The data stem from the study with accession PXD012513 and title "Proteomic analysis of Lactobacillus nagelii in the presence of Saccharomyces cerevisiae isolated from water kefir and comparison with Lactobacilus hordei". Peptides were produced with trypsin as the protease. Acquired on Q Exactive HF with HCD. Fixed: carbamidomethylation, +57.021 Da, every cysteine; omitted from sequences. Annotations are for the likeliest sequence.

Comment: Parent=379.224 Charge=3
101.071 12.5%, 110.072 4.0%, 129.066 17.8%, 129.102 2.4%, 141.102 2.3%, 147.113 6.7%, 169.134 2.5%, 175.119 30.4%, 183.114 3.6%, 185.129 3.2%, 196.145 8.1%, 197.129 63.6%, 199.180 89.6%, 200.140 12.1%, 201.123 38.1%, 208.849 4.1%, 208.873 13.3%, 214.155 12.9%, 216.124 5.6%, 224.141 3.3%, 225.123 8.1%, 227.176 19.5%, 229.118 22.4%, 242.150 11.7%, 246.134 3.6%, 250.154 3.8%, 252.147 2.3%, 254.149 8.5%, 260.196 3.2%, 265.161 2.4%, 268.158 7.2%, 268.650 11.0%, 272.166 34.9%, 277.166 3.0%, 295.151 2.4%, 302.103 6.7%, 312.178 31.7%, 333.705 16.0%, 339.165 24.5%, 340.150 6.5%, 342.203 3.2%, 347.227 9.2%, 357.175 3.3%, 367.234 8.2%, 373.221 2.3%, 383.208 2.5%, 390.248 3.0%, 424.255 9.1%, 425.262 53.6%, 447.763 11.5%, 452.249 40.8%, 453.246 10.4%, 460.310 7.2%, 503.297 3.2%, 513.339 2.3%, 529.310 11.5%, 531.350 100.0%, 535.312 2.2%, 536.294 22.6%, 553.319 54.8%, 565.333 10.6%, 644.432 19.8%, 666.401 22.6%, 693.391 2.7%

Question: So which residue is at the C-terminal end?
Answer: R = arginine.

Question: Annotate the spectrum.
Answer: 175.119 [y1], 312.178 [y2], 425.262 [y3], 553.319 [y4], 277.166 [y4++], 666.401 [y5], 333.705 [y5++], 390.248 [y6++], 447.763 [y7++], 242.150 [b2], 357.175 [b3], 295.151 [y2-NH3], 535.312 [y4-H2O], 536.294 [y4-NH3], 268.650 [y4-NH3++], 224.141 [b2-H2O], 225.123 [b2-NH3], 339.165 [b3-H2O], 340.150 [b3-NH3], 452.249 [b4-H2O], 565.333 [b5-H2O], 693.391 [b6-H2O], 101.071 [a1], 214.155 [a2], 373.221 [precursor-H2O+++], 201.123 [int(ID-CO)], 229.118 [int(ID)], 342.203 [int(IDL)], 110.072 [imm(H)]

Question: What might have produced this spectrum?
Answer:
- QIDLLQLHR, very high, 99%
Probable co-eluting peptide: LIALSIK, 2+, precursor 379.26. Ions: 147.113 [y1], 227.176 [b2], 260.196 [y2], 347.227 [y3], 460.310 [y4], 531.350 [y5], 644.432 [y6]